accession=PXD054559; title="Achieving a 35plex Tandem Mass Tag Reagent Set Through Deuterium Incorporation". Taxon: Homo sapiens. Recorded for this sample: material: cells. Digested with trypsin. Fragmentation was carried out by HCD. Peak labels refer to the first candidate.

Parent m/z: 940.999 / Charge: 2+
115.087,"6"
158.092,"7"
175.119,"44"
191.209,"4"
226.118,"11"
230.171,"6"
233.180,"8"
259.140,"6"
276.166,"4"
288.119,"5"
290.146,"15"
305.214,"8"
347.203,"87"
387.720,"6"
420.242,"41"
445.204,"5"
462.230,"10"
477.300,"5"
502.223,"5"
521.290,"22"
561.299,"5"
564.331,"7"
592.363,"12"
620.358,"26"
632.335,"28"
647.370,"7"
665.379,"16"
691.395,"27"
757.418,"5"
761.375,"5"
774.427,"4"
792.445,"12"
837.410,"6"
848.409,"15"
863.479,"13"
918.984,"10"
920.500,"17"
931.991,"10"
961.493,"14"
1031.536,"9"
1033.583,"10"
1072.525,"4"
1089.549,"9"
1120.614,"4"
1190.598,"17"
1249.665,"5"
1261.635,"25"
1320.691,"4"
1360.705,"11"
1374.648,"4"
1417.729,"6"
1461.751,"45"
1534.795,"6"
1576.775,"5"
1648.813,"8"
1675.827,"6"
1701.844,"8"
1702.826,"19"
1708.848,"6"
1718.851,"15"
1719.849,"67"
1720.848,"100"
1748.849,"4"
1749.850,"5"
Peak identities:
158.092 y1-NH3
175.119 y1
259.140 y2-NH3
276.166 y2
288.119 internal SEA
305.214 whole tag
347.203 y3
420.242 b1
445.204 y4-NH3
462.230 y4
521.290 b2
561.299 y5
592.363 a3
620.358 b3
632.335 y6
691.395 b4
761.375 y7
774.427 b5-H2O
792.445 b5
848.409 y8
920.500 b6
931.991 parent-H2O^2+
961.493 y9
1033.583 b7
1072.525 y10-NH3
1089.549 y10
1120.614 b8
1190.598 y11
1249.665 b9
1261.635 y12
1320.691 b10
1360.705 y13
1461.751 y14
1534.795 b12
Likeliest peptide: [+304.2071]-DTVATQLSEAVDATR (secure, 99%)
Modified residues: a TMTpro tag on the N-terminus
Elemental formula: C72[13C]7H134N20[15N]2O30
Explained intensity: 59%
From protein: Perilipin-3 (PLIN3, O60664)
Location: 141-155
Species: Homo sapiens
Neutral mass: 1879.983 Da
Residues whose order the peaks leave open: none